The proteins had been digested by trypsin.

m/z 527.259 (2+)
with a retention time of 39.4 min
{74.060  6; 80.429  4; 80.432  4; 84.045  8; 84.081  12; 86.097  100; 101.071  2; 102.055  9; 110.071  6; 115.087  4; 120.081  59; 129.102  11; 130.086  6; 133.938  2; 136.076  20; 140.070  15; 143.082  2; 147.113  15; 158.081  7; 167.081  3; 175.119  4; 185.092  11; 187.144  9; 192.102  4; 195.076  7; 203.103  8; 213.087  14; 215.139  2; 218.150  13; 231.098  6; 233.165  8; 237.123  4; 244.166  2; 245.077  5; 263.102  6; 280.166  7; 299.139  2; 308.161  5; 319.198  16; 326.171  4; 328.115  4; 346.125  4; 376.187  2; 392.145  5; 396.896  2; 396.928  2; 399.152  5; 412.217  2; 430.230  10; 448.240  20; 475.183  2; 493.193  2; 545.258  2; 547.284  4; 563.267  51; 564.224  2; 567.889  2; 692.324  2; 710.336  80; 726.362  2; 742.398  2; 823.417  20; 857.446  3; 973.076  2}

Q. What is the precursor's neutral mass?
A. Take the m/z, subtract 1.00728, multiply what remains by 2, and you get 1052.503 Da.

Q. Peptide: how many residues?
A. Its length is 9 residues.

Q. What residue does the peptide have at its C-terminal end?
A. Lysine, i.e. K.

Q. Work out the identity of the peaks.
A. 147.113 is y1 +K, 218.150 is y2 +A, 319.198 is y3 +T, 448.240 is y4 +E, 563.267 is y5 +D, 710.336 is y6 +F, 823.417 is y7 +L, 412.217 is y7²⁺, 231.098 is b2 +ET, 129.102 is y1-H2O, 130.086 is y1-NH3, 430.230 is y4-H2O, 545.258 is y5-H2O, 692.324 is y6-H2O, 213.087 is b2-H2O, 326.171 is b3-H2O, 102.055 is a1, 203.103 is a2, 187.144 is internal-TL-CO, 215.139 is internal-TL, 245.077 is internal-DE, 263.102 is internal-FD, 328.115 is internal-DET-H2O, 346.125 is internal-DET, 376.187 is internal-LFD, 392.145 is internal-FDE, 493.193 is internal-FDET, 74.060 is Imm-T, 84.045 is Imm-E-H2O, 84.081 is Imm-K-NH3, 86.097 is Imm-L/I, 120.081 is Imm-F

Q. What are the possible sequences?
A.
  ETLFDETAK 99%

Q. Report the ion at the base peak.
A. The ion Imm-L/I accounts for m/z 86.097: the immonium ion of leucine or isoleucine.

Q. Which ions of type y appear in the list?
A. y1, y2, y3, y4, y5, y6 and y7.

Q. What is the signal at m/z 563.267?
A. That's y5 at m/z 563.267, in other words the last 5 residues (DETAK), charge 1+.

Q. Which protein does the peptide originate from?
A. Spectrin beta chain (A0A3Q0KNV9), residues 1387 to 1395.